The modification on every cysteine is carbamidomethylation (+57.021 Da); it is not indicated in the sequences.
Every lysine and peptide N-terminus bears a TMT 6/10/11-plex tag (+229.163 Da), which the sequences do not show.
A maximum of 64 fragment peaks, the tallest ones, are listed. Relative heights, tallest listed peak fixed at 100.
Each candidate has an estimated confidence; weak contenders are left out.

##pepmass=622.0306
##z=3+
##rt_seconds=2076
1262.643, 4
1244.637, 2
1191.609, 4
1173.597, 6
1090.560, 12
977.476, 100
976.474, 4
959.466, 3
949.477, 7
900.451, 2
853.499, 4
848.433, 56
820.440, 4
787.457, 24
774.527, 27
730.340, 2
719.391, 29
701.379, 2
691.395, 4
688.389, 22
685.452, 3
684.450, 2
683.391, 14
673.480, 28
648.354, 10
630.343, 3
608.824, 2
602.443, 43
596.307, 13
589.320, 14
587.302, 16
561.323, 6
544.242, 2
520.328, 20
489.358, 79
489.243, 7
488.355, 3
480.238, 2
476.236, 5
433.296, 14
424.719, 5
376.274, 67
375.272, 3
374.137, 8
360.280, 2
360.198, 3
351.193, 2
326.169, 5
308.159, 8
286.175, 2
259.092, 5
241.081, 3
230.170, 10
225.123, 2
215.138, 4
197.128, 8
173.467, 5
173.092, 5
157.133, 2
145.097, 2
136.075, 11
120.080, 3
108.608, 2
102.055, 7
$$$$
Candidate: LW(diox)SAEEITALLK
Confidence: 0.90
PTMs: dioxidation on W2 | Bond coverage: 10 of 11 | Neutral mass: 1863.070 Da
Matched peaks:
m/z 376.274: y1 +K
m/z 489.358: y2 +L
m/z 602.443: y3 +L
m/z 673.480: y4 +A
m/z 774.527: y5 +T
m/z 561.323: b2 +LW(diox)
m/z 648.354: b3 +S
m/z 719.391: b4 +A
m/z 848.433: b5 +E
m/z 977.476: b6 +E
m/z 1090.560: b7 +I
m/z 1191.609: b8 +T
m/z 1262.643: b9 +A
m/z 630.343: b3-H2O
m/z 701.379: b4-H2O
m/z 959.466: b6-H2O
m/z 1173.597: b8-H2O
m/z 1244.637: b9-H2O
m/z 691.395: a4
m/z 820.440: a5
m/z 949.477: a6
m/z 145.097: int(TA-CO)
m/z 173.092: int(TA)
m/z 197.128: int(IT-H2O)
m/z 215.138: int(IT)
m/z 241.081: int(EE-H2O)
m/z 259.092: int(EE)
m/z 286.175: int(ITA)
m/z 102.055: immonium E
m/z 230.170: whole tag

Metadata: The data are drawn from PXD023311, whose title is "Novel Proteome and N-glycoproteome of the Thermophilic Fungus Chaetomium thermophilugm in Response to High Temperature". Taxonomy: Thermochaetoides thermophila. Sample conditions: strain: CGMCC 3.17990; material: mycelium; medium: CCM medium; time: 3 days growth; temperature: 30, 50 and 55 °C mixed in one TMT set; fraction: 16. Cleavage enzyme: trypsin. Fragment spectra were generated by HCD and measured on Q Exactive Plus.